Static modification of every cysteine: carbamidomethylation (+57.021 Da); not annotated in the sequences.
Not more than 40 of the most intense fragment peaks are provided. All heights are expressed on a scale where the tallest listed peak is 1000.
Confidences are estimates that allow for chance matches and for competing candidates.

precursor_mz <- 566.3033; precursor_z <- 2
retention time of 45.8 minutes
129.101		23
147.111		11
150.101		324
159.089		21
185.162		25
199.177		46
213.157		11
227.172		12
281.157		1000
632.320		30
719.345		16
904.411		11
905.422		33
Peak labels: y1 at 147.11, y6 at 632.32, y7 at 719.35, y8 at 905.42, b2 at 227.17, y1-H2O at 129.10, a2 at 199.18, Imm-W at 159.09
Candidate: LIWSPETASK 90%
Calculated monoisotopic mass: 1130.5972 Da | Mass error: -4.5 ppm | Share of listed intensity explained: 12% | Backbone bonds with an ion: 4 of 9 | Precursor neutral mass: 1130.592 Da

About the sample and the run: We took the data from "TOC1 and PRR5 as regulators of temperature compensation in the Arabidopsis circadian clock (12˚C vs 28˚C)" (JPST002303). Biological source: Arabidopsis thaliana. Digestion protease: trypsin. Fragmentation by HCD; spectra measured on Orbitrap Exploris 480.